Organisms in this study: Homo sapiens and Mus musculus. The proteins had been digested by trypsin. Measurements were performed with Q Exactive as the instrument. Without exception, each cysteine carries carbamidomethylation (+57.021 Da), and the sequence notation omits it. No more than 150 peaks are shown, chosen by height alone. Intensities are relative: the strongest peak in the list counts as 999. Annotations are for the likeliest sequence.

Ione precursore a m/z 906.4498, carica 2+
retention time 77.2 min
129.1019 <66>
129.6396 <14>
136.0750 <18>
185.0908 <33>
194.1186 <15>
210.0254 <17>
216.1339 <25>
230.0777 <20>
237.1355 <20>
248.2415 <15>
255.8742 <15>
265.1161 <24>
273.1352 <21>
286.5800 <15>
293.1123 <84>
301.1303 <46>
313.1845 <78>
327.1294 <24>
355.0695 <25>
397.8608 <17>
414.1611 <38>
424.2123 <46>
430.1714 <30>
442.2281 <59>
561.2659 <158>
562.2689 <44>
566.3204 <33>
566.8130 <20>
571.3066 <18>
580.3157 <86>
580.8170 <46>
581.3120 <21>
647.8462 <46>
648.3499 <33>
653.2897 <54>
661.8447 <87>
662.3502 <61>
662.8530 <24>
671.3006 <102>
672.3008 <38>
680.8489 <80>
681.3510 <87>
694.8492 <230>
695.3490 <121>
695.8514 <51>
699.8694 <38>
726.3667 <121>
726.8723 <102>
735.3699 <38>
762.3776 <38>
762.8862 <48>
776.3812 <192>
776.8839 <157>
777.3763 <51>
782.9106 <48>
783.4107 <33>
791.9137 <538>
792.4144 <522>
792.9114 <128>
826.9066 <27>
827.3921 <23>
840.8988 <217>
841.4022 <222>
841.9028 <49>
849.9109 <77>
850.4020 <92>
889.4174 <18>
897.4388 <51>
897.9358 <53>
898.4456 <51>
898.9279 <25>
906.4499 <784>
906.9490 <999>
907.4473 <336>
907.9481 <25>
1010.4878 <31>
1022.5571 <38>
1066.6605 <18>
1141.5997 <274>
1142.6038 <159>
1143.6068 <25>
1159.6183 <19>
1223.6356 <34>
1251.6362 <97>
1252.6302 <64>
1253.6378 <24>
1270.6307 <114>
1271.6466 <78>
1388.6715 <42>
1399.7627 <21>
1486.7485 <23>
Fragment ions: 424.21 is y3, 561.27 is y4, 1141.60 is y9, 571.31 is y9 2+, 1270.63 is y10, 699.87 is y11 2+, 791.91 is y13 2+, 230.08 is b3, 327.13 is b4, 414.16 is b5, 671.30 is b7, 1251.64 is b12, 1388.67 is b13, 694.85 is b13 2+, 776.38 is b14 2+, 840.90 is b15 2+, 782.91 is y13-H2O 2+, 653.29 is b7-H2O, 1223.64 is a12, 897.44 is precursor-H2O 2+, 906.45 is precursor 2+, 185.09 is internal-PS, 216.13 is internal-SK, 237.14 is internal-VH, 265.12 is internal-YE-CO, 273.14 is internal-HY-CO, 293.11 is internal-YE, 301.13 is internal-HY, 313.18 is internal-PSK, 430.17 is internal-HYE, 442.23 is internal-PSKE, 136.08 is immonium Y, 562.27 is y4 13C, 672.30 is b7 13C, 695.35 is b13 2+ 13C, 695.85 is b13 2+ 13C2, 776.88 is b14 2+ 13C, 783.41 is y13-H2O 2+ 13C, 792.41 is y13 2+ 13C, 792.91 is y13 2+ 13C2, 841.40 is b15 2+ 13C, 841.90 is b15 2+ 13C2, 897.94 is precursor-H2O 2+ 13C, 898.45 is precursor-H2O 2+ 13C2, 906.95 is precursor 2+ 13C, 907.45 is precursor 2+ 13C2, 907.95 is precursor 2+ 13C3, 1142.60 is y9 13C, 1143.61 is y9 13C2, 1252.63 is b12 13C, 1253.64 is b12 13C2
Peptide: GGDPSKEPERVVHYEI (prob. 99%)
Modifications: none
Formula: C79H122N22O27
Error: +0.0 ppm
Matched intensity: 80%
Bonds covered: 9 of 15
From protein: NADH dehydrogenase [ubiquinone] 1 beta subcomplex subunit 8, mitochondrial (NDUFB8, O95169)
Position in protein: 171-186
Neutral mass: 1810.885 Da
Residues whose order the peaks leave open: G1-D3, P8-V12